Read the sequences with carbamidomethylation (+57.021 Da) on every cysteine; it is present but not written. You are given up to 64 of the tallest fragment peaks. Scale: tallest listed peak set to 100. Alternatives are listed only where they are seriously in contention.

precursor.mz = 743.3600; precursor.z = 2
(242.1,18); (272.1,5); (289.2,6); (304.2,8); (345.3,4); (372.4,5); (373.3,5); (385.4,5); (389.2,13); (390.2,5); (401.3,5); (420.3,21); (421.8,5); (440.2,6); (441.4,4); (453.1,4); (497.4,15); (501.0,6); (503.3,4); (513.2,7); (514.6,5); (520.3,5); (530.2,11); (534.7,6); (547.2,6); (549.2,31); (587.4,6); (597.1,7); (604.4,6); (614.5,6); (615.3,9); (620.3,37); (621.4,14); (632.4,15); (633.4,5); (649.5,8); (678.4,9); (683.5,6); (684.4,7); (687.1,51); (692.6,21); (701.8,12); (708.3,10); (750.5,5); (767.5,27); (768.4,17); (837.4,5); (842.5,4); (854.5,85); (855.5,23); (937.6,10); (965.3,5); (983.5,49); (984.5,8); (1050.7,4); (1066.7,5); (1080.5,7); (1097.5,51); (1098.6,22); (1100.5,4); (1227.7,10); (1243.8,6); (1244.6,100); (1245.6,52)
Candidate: LKFNESFAEMNR
Posterior probability: 99%
Elemental formula: C65H100N18O20S | Calculated mass: 1484.7082 Da | Precursor mass error: -1.9 ppm | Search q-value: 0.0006 | Stretches of unproven order: N11-R12
Fragment assignments:
(242.1,18) [b2]; (272.1,5) [n/a]; (289.2,6) [y2]; (304.2,8) [n/a]; (345.3,4) [n/a]; (372.4,5) [b3-17]; (373.3,5) [n/a]; (385.4,5) [n/a]; (389.2,13) [b3]; (390.2,5) [n/a]; (401.3,5) [n/a]; (420.3,21) [y3]; (421.8,5) [n/a]; (440.2,6) [n/a]; (441.4,4) [n/a]; (453.1,4) [n/a]; (497.4,15) [n/a]; (501.0,6) [n/a]; (503.3,4) [b4]; (513.2,7) [n/a]; (514.6,5) [n/a]; (520.3,5) [n/a]; (530.2,11) [n/a]; (534.7,6) [n/a]; (547.2,6) [n/a]; (549.2,31) [y4]; (587.4,6) [n/a]; (597.1,7) [n/a]; (604.4,6) [a5]; (614.5,6) [b5-18]; (615.3,9) [b5-17]; (620.3,37) [y5]; (621.4,14) [y5 M+1]; (632.4,15) [b5]; (633.4,5) [b5 M+1]; (649.5,8) [n/a]; (678.4,9) [n/a]; (683.5,6) [n/a]; (684.4,7) [n/a]; (687.1,51) [y11^2]; (692.6,21) [n/a]; (701.8,12) [n/a]; (708.3,10) [n/a]; (750.5,5) [y6-17]; (767.5,27) [y6]; (768.4,17) [y6 M+1]; (837.4,5) [y7-17]; (842.5,4) [n/a]; (854.5,85) [y7]; (855.5,23) [y7 M+1]; (937.6,10) [b8]; (965.3,5) [y8-18]; (983.5,49) [y8]; (984.5,8) [y8 M+1]; (1050.7,4) [n/a]; (1066.7,5) [b9]; (1080.5,7) [y9-17]; (1097.5,51) [y9]; (1098.6,22) [y9 M+1]; (1100.5,4) [n/a]; (1227.7,10) [y10-17]; (1243.8,6) [n/a]; (1244.6,100) [y10]; (1245.6,52) [y10 M+1]

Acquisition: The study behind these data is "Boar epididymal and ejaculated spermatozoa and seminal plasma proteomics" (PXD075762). The analysed material came from Sus scrofa domesticus. Conditions of this sample: strain: Pietrain; material: ejaculated spermatozoa; health: mature fertile; fraction: gel band 17; extract: SDS extraction, SDS-PAGE in-gel tryptic digest. The digesting enzyme was trypsin. Instrument and fragmentation method: LTQ Orbitrap Velos, CID. MS2 resolution: low (0.5 m/z tolerance).